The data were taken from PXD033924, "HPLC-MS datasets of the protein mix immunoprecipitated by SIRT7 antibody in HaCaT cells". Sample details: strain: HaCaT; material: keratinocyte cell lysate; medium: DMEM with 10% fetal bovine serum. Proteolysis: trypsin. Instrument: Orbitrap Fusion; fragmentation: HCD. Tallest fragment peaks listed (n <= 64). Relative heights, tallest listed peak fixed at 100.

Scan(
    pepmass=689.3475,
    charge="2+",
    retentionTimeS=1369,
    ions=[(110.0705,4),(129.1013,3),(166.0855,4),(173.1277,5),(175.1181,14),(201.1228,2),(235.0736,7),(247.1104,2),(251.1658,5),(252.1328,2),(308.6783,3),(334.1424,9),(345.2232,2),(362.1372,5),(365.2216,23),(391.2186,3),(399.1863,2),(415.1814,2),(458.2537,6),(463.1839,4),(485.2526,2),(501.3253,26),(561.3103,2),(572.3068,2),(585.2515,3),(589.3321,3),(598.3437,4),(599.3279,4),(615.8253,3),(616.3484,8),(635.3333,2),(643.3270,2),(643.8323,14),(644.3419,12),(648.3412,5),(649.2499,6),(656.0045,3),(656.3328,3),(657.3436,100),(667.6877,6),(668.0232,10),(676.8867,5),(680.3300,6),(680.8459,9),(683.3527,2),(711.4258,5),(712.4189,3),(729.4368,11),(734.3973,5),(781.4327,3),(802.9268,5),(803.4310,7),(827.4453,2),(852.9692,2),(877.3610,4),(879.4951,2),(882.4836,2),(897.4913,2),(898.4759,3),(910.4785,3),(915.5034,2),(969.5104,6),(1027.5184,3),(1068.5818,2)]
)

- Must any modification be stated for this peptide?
  Yes. Modification list: oxidation on M1 and deamidation on N8.

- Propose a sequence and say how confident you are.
  M[Oxidation]SVEADIN[Deamidated]GLRR (0.90)

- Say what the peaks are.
  - y1, 175.1181
- b2, 235.0736
- b3, 334.1424
- y6^2, 365.2216
- b4-64, 399.1863
- VEAD internal, 415.1814
- y8^2, 458.2537
- b4, 463.1839
- y4, 501.3253
- y10^2, 572.3068
- b6-64, 585.2515
- y5-17, 599.3279
- y11^2, 615.8253
- y5, 616.3484
- b6, 649.2499
- prec-64^2, 657.3436
- y6, 729.4368
- b8, 877.3610
- y8-18, 897.4913
- y8-17, 898.4759
- y8, 915.5034
- y9-17, 1027.5184

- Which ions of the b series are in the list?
  b2, b3, b4, b6 and b8.